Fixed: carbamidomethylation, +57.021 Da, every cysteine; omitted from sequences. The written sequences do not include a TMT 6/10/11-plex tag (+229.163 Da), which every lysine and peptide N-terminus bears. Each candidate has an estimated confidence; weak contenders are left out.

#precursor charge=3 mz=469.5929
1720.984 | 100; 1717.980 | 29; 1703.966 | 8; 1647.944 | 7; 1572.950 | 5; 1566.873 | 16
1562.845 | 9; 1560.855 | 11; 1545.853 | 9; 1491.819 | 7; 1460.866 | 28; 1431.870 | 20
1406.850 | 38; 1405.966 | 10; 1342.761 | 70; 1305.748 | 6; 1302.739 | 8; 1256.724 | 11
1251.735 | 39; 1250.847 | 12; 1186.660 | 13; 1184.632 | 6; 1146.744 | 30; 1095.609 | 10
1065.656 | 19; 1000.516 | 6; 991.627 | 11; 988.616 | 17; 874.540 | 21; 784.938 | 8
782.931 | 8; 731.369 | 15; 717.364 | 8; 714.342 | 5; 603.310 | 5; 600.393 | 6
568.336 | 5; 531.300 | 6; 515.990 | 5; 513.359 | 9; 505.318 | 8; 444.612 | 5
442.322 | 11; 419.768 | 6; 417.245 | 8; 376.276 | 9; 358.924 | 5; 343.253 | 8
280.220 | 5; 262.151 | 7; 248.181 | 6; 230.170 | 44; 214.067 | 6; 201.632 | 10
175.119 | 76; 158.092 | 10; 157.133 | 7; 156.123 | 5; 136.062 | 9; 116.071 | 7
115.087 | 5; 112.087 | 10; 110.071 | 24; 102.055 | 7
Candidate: LVASM[Oxidation]EEARR
Posterior probability: 90%
Modified residues: oxidation on M5
Elemental formula: C55[13C]4H104N17[15N]O19S
Calculated monoisotopic mass: 1405.7550 Da
Explained intensity: 21%
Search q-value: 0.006
Measured neutral mass: 1405.757 Da
Order taken from the database: M5-E6, A8-R9
Labelled peaks: 102.055 = immonium E, 112.087 = immonium R-NH3, 158.092 = y1-NH3, 175.119 = y1, 201.632 = y3²⁺, 230.170 = intact tag, 343.253 = b1, 442.322 = b2, 513.359 = b3, 531.300 = y4, 600.393 = b4, 1000.516 = y9-CH4SO

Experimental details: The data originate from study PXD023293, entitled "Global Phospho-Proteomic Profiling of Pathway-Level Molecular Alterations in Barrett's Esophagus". Sample organism: Homo sapiens. Conditions of this sample: material: esophageal biopsy; multiplexed: Barrett's esophagus, paired adjacent normal and non-Barrett's control biopsies. The proteins had been digested by trypsin. Measured on Q Exactive HF-X. Fragment peaks have been charge-reduced to 1+ wherever their charge could be determined.